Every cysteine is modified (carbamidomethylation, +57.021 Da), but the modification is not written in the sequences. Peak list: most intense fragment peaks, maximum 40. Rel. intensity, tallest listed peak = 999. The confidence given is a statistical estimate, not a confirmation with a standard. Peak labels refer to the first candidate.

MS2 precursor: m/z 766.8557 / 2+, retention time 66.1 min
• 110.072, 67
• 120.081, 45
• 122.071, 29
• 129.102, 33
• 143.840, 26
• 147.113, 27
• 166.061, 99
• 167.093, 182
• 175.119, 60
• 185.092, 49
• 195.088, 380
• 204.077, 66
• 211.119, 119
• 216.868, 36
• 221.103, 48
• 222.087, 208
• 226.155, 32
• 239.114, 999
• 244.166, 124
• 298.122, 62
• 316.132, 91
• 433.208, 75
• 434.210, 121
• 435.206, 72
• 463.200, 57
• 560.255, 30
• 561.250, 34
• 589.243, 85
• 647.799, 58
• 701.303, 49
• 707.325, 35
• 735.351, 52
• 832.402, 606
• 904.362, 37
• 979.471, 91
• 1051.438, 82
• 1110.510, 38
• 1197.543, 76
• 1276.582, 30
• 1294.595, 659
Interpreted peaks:
ion	m/z
y1 +K	147.11
y2 +P	244.17
y6	735.35
y7 +P	832.40
y8 +F	979.47
y9 +M	1110.51
y10 +S	1197.54
y11 +P	1294.60
y11++	647.80
b2 +TH	239.11
b6	701.30
y1-H2O	129.10
y2-H2O	226.16
y11-H2O	1276.58
y12-H2O++	707.33
b2-H2O	221.10
a2	211.12
int. PS	185.09
int. PSM-H2O	298.12
int. PSM	316.13
int. PSMF	463.20
int. PSMFP	560.26
int. PPSCF	589.24
imm. H	110.07
imm. F	120.08
Top hit: THPSMFPPSCFPK, 0.99
PTMs: only the fixed ones
Molecular formula: C70H101N17O18S2
Share of listed intensity explained: 70%
Backbone bonds with an ion: 8 of 12
From protein: Dihydroorotate dehydrogenase (quinone), mitochondrial (A0A0F7SIS7)
Residues: 202-214
Precursor neutral mass: 1531.697 Da
Residues the ladder does not order: T1-H2, P8-F11

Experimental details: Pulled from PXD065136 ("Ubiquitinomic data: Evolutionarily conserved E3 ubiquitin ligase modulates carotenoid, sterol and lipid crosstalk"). Sample origin: Phaffia rhodozyma. Sample conditions: strain: CBS 6938; genotype: wild type; material: cells; time: 12 h culture; extract: K-ε-GG ubiquitin remnant peptide enrichment. Proteolysis: trypsin. Spectra were acquired by HCD fragmentation; the instrument was Q Exactive HF-X.